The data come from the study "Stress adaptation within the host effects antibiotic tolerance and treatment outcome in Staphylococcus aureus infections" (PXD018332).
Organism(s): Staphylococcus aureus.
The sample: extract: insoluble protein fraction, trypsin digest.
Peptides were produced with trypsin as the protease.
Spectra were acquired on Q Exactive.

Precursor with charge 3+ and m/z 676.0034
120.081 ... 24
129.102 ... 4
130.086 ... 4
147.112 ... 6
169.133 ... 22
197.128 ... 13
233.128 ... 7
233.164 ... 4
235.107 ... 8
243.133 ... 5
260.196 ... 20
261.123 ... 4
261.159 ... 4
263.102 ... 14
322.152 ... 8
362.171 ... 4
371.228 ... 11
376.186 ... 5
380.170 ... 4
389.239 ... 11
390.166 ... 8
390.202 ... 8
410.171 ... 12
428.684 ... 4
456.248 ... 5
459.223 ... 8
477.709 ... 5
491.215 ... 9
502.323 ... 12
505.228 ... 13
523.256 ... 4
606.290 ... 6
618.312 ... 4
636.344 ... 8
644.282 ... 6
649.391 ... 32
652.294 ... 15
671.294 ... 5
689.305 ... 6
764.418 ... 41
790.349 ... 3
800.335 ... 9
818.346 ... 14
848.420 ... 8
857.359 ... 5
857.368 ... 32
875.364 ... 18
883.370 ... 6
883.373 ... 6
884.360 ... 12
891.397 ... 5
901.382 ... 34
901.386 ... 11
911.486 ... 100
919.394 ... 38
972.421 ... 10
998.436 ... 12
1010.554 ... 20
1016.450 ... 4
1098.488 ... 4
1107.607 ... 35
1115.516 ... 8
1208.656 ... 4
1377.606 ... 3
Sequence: QYHPYETPVFDFIEIK
Probability: 99%
Competing matches: none close
PTMs: none | Chemical formula: C98H136N20O27 | Calculated mass: 2024.9884 Da | Precursor error: -0.0 ppm | Intensity explained: 80% | Backbone bonds with an ion: 11 of 15 | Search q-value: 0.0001 | From protein: GTP cyclohydrolase 1 type 2 homolog (SAV1559, P67272) | Residues: 216-231 | Residues whose order the peaks leave open: Q1-Y5
Marked peaks:
- immonium F, 120.081
- y1-H2O, 129.102
- y1-NH3, 130.086
- y1, 147.112
- internal PV-CO, 169.133
- internal PV, 197.128
- internal PY-CO, 233.128
- internal FI-CO, 233.164
- internal FD-CO, 235.107
- internal IE, 243.133
- y2, 260.196
- internal PY, 261.123
- internal FI, 261.159
- internal FD, 263.102
- internal VFD, 362.171
- y3-H2O, 371.228
- internal DFI, 376.186
- y3, 389.239
- internal PYE, 390.166
- internal FIE, 390.202
- internal FDF, 410.171
- y7 2+, 456.248
- internal PVFD, 459.223
- internal PYET, 491.215
- y4, 502.323
- internal DFIE, 505.228
- internal FDFI, 523.256
- internal PVFDF, 606.290
- y5, 649.391
- b5-H2O, 671.294
- b5, 689.305
- y6, 764.418
- a6, 790.349
- b6-H2O, 800.335
- b6, 818.346
- a7, 891.397
- b7-H2O, 901.382
- y7, 911.486
- b7, 919.394
- b8-H2O, 998.436
- y8, 1010.554
- b8, 1016.450
- b9-NH3, 1098.488
- y9, 1107.607
- b9, 1115.516
- y10, 1208.656
- b11, 1377.606